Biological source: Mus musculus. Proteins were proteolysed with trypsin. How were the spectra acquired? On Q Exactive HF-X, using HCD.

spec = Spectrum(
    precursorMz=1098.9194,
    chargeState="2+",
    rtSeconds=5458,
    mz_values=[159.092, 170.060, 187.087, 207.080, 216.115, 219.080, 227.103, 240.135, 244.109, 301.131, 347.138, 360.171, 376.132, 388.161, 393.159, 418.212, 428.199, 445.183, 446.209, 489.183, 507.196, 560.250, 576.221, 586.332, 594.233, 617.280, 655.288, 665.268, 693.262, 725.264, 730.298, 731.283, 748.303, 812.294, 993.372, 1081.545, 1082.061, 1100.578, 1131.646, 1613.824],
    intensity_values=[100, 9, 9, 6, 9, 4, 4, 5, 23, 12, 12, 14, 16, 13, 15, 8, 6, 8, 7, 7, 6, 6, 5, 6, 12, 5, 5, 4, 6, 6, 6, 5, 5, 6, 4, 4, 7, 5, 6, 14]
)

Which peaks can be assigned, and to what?
159.092: immonium W, 207.080: y2, 216.115: GW-CO internal, 219.080: SM internal, 244.109: GW internal, 301.131: GGW internal, 347.138: b4, 388.161: SGGW internal, 393.159: y3, 418.212: a5, 428.199: b5-H2O, 446.209: b5, 507.196: y5, 560.250: b6, 576.221: y6-H2O, 594.233: y6, 617.280: b7, 725.264: y7, 730.298: b8-H2O, 731.283: b8-NH3, 748.303: b8, 812.294: y8

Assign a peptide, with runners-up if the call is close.
ASMGVNGMGGMSSMSSMSGGWGM
Confidence: 99%
Next best: none close

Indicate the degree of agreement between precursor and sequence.
Taking 1098.9191 as the calculated m/z, the error equals +0.3 ppm.

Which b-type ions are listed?
b4, b5, b6, b7 and b8.